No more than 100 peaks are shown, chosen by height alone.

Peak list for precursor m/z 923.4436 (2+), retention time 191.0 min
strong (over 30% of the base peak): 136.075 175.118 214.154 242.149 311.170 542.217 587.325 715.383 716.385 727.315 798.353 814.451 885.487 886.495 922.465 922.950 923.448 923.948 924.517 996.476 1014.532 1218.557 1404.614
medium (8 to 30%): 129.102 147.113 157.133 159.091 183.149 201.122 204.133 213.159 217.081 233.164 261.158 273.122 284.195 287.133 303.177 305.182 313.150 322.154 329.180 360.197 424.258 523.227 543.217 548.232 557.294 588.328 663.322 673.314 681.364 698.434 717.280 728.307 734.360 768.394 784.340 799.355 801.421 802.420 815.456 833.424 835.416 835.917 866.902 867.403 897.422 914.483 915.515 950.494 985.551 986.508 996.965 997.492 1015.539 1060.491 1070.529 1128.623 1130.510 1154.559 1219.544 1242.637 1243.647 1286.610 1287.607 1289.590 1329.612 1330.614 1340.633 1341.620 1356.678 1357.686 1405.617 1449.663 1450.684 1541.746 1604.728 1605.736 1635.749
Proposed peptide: LPWYSESVDSTYLTGK (confidence 90%)
Modifications: none | Chemical formula: C85H124N18O28 | Monoisotopic mass: 1844.8832 Da | Intensity explained: 16% | Bond coverage: 8 of 15 | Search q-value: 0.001 | Order not fixed by the main ion series: S5-E6, S7-L13
Peak annotations:
| m/z | ion |
|---|---|
| 147.113 | y1 |
| 204.133 | y2 |
| 305.182 | y3 |
| 1070.529 | y10 |
| 1286.610 | y12 |
| 1449.663 | y13 |
| 1635.749 | y14 |
| 866.902 | y15++ |
| 129.102 | y1-H2O |
| 183.149 | a2 |
| 923.448 | parent++ |
| 136.075 | imm Y |
| 159.091 | imm W |
| 867.403 | y15++ iso1 |
| 923.948 | parent++ iso1 |
| 1287.607 | y12 iso1 |

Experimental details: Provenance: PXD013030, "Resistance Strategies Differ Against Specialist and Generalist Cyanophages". The peptides come from proteins digested with trypsin. MS2 spectra: HCD, acquired on Q Exactive.